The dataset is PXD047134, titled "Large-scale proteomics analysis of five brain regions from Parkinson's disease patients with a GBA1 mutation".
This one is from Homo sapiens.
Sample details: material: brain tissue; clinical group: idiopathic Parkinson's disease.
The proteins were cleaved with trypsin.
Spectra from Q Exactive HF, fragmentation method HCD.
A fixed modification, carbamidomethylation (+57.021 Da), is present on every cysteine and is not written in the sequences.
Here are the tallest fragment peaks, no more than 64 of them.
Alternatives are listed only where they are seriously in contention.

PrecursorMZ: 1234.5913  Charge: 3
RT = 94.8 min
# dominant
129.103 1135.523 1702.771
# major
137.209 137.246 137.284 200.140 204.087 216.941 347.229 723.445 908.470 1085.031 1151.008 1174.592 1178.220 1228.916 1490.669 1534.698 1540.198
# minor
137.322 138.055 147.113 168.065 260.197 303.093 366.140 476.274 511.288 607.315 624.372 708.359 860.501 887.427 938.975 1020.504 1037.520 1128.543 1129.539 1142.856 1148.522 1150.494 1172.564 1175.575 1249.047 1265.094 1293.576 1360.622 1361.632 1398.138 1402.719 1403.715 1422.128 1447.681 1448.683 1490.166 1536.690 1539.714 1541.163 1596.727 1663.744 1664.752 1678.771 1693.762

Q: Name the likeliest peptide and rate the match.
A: VAKPDLVHQEAVDKEESYESSGEHESLTMESLK
How sure: 0.99

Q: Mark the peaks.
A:
| m/z | ion |
|---|---|
| 147.113 | y_1 |
| 260.197 | y_2 |
| 347.229 | y_3 |
| 476.274 | y_4 |
| 607.315 | y_5 |
| 708.359 | y_6 |
| 908.470 | y_8 |
| 1037.520 | y_9 |
| 1174.592 | y_10 |
| 1360.622 | y_12 |
| 1447.681 | y_13 |
| 1534.698 | y_14 |
| 1663.744 | y_15 |
| 1150.494 | y_20++ |
| 1490.166 | y_26++ |
| 1539.714 | y_27++ |
| 511.288 | b_5 |
| 624.372 | b_6 |
| 723.445 | b_7 |
| 860.501 | b_8 |
| 1402.719 | b_13 |
| 129.103 | y_1-H2O |
| 1020.504 | y_9-NH3 |
| 1249.047 | y_22-NH3++ |
| 1693.762 | y_30-NH3++ |
| 1228.916 | precursor-NH3+++ |
| 1361.632 | y_12 M+1 |
| 1403.715 | b_13 M+1 |
| 1448.683 | y_13 M+1 |
| 1490.669 | y_26++ M+1 |
| 1664.752 | y_15 M+1 |

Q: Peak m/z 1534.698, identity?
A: m/z 1534.698 represents y_14, namely the last 14 residues (SSGEHESLTMESLK), charge 1+.

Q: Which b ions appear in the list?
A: b5, b6, b7, b8 and b13.